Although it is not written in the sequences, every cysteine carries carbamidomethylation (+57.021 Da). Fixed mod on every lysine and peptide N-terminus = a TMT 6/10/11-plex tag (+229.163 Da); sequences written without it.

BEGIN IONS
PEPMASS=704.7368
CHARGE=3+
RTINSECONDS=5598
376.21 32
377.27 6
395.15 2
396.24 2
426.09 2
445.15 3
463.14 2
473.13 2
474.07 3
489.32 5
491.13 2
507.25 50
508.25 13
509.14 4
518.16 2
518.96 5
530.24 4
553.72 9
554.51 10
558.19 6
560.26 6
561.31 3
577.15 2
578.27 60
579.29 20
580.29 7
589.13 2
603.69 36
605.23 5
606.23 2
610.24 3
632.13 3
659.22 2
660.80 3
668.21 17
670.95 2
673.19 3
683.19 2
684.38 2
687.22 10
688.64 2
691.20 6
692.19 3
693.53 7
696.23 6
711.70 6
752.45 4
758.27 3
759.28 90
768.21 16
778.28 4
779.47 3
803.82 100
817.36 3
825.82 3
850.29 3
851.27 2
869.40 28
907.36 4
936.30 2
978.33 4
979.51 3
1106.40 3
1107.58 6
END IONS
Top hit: NFLVFQGAVESIAMK, confident
Calculated mass: 2111.1855 Da; Error: +1.5 ppm; Bond coverage: 7 of 14; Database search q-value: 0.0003; Taxon: Homo sapiens; Measured neutral mass: 2111.189 Da; Residues whose order the peaks leave open: N1-F2, L3-A8, S11-I12
Matched peaks:
376.21	y1
377.27	y1 isotope
491.13	b2
507.25	y2
508.25	y2 isotope
553.72	b8 2+
578.27	y3
579.29	y3 isotope
603.69	b9 2+
668.21	b10 2+
768.21	b12 2+
778.28	y5
803.82	b13 2+
869.40	b14 2+
907.36	y6

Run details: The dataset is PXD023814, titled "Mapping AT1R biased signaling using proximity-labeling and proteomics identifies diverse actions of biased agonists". The sample derives from Homo sapiens. Conditions of this sample: material: cells (streptavidin-enriched proximity-labeled proteins); genotype: doxycycline-inducible AT1R-APEX overexpression; extract: biotin-streptavidin enrichment; method: TMT multiplexed labeling, Orbitrap. The digestion used trypsin. The technique used to fragment the peptides was CID. The fragment scans are low resolution (about ±0.5 m/z).